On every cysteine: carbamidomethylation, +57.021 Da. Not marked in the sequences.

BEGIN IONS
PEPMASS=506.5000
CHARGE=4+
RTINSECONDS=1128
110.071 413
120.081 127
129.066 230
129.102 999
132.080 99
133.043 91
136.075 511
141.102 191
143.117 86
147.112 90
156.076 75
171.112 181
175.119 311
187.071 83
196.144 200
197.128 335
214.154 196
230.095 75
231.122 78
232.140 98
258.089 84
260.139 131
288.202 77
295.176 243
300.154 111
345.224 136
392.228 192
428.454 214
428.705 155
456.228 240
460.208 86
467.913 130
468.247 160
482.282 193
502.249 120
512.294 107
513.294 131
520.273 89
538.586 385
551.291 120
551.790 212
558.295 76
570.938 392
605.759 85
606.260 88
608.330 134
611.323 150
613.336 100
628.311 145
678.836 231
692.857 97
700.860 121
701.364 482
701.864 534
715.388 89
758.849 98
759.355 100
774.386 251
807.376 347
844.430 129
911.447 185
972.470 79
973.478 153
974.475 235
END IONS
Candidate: QIAPPCTSEKHYEHLGR
Reliability: 99%
Mods: only the fixed ones
Calculated mass: 2021.9741 Da
Error: -1.6 ppm
Backbone bonds with an ion: 13 of 16
Source protein: Tumor necrosis factor receptor superfamily member 11A (TNFRSF11A, Q9Y6Q6)
Residues: 29-45
Organism: Homo sapiens
Measured neutral mass: 2021.971 Da
Order not shown by the fragments: Q1-A3, S8-E9
What each peak is:
110.07 → Imm-H
133.04 → Imm-C(cam)
136.08 → Imm-Y
143.12 → int LG-CO
171.11 → int LG
175.12 → y1
214.15 → a2
230.10 → int PC-CO
232.14 → y2
258.09 → int PC
295.18 → b3-H2O
345.22 → y3
392.23 → b4-H2O
428.45 → y14^4
428.71 → y14^4 iso1
456.23 → y7^2
482.28 → y4
520.27 → y8^2
538.59 → y13^3
570.94 → y14^3
611.32 → y5
628.31 → y10^2
678.84 → y11^2
758.85 → y12^2
759.36 → y12^2 iso1
774.39 → y6
807.38 → y13^2
911.45 → y7

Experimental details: Organism(s): Homo sapiens. Sample conditions: material: urine; clinical group: healthy; extract: protein fraction (ultrafiltration retentate, digested); fraction: fraction 7-9; method: LC-MS/MS, Q Exactive. Fragmentation: HCD.